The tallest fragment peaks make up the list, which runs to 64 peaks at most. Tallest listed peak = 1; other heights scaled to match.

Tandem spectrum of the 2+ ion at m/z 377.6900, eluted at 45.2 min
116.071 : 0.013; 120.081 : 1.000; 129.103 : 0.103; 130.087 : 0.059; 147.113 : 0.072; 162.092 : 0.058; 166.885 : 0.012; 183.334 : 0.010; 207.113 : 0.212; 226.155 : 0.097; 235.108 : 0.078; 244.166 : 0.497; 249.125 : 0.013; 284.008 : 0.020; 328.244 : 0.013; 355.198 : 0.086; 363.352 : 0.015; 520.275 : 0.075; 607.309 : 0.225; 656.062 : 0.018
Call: FSFEPK, probability 0.90
Matched intensity: 94%; Source protein: Ribosomal protein S6 kinase beta-1 (RPS6KB1, P23443); Protein's organism: Homo sapiens; Observed mass: 753.365 Da; Stretches of unproven order: F3-E4
Assigned peaks: 120.08 = imm. F, 129.10 = y1-H2O, 130.09 = y1-NH3, 147.11 = y1, 207.11 = a2, 226.16 = y2-H2O, 235.11 = b2, 244.17 = y2, 355.20 = y3-H2O, 520.28 = y4, 607.31 = y5

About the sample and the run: The specimen is from Homo sapiens. Enzyme: trypsin. Fragmentation = HCD.